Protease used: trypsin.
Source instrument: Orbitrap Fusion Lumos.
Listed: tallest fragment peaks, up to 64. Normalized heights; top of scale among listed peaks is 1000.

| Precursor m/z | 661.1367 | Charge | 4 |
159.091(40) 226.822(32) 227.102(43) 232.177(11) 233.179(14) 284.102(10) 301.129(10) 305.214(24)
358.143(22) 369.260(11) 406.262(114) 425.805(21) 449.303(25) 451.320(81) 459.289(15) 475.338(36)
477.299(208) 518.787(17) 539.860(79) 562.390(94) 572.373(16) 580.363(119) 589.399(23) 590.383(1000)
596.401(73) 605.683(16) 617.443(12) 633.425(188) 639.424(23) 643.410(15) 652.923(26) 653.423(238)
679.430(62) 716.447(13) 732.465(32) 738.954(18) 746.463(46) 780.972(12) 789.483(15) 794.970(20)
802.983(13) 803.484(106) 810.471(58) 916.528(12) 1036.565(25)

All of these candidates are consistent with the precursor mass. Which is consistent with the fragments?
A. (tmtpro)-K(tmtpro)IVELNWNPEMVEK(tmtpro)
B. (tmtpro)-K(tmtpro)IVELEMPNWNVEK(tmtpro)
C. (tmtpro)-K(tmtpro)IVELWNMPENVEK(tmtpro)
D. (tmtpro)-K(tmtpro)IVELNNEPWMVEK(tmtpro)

Choose A, (tmtpro)-K(tmtpro)IVELNWNPEMVEK(tmtpro). Matched b and y ions per candidate: 15 for A, 8 for B, 9 for C and 11 for D.

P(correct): 0.99
Peak identities: [(159.091, "imm. W"), (305.214, "tag ion"), (358.143, "internal-PEM"), (369.260, "b1^2+"), (425.805, "b2^2+"), (451.320, "y1"), (475.338, "b3^2+"), (518.787, "y6^2+"), (539.860, "b4^2+"), (580.363, "y2"), (596.401, "b5^2+"), (653.423, "b6^2+"), (679.430, "y3"), (746.463, "b7^2+"), (794.970, "b8-NH3^2+"), (803.484, "b8^2+"), (810.471, "y4"), (916.528, "b10^2+"), (1036.565, "y6")]